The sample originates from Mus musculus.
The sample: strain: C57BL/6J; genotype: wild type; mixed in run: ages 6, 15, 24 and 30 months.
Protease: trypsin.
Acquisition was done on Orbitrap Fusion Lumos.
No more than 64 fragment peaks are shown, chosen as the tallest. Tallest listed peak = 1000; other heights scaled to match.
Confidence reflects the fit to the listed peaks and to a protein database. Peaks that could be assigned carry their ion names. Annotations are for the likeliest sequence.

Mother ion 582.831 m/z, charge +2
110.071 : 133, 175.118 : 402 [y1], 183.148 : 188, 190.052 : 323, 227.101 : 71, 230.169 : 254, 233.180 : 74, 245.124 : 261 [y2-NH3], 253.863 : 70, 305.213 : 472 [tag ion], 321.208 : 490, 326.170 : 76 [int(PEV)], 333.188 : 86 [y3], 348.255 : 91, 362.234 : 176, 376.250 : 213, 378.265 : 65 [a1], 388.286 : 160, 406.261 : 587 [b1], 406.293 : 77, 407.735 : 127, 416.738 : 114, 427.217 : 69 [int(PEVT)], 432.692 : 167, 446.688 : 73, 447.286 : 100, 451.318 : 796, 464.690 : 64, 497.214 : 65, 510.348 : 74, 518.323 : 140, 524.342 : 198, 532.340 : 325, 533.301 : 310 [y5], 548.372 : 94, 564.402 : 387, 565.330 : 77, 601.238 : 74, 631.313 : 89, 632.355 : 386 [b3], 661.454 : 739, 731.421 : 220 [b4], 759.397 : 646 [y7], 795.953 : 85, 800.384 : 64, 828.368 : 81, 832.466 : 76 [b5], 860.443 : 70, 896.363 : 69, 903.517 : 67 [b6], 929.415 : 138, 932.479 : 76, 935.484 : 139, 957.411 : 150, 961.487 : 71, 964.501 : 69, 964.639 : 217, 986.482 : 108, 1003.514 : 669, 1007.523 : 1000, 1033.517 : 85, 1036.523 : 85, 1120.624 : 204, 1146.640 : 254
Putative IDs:
1. (tmtpro)-TPEVTASR	firm
PTMs: a TMTpro tag on the N-terminus
Monoisotopic mass: 1163.6471 Da
Explained intensity: 28%
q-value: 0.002
From protein: Nascent polypeptide-associated complex subunit alpha, muscle-specific form (Naca, P70670)
Protein positions: 794-801
Species: Mus musculus
Neutral mass: 1163.647 Da
Stretches of unproven order: P2-E3